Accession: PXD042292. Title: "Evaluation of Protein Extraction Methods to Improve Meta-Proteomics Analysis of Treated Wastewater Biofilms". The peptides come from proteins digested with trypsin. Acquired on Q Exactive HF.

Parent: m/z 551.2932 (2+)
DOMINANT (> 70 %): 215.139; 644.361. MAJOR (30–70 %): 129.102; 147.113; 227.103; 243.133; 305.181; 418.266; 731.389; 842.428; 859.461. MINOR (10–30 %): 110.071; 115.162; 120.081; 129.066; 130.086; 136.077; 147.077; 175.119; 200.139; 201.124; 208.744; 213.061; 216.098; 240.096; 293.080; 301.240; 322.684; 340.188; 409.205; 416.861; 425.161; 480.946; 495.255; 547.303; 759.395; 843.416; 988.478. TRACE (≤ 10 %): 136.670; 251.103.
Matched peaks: y1 +K 147.113, y3 +SA 305.181, y4 +L 418.266, y5 +E 547.303, y6 +P 644.361, y6++ 322.684, y7 +S 731.389, y8 +Q 859.461, y9 +E 988.478, b2 +IE 243.133, y1-H2O 129.102, y1-NH3 130.086, y2-H2O 200.139, y2-NH3 201.124, y8-NH3 842.428, a2 215.139, QS internal 216.098, PE internal 227.103, PEL internal 340.188
Best hit: IEQSPELSAK
How sure: 0.99
Chemical formula: C47H80N12O18 | Precursor error: +0.4 ppm | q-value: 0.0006 | Observed mass: 1100.572 Da | Order not shown by the fragments: S8-A9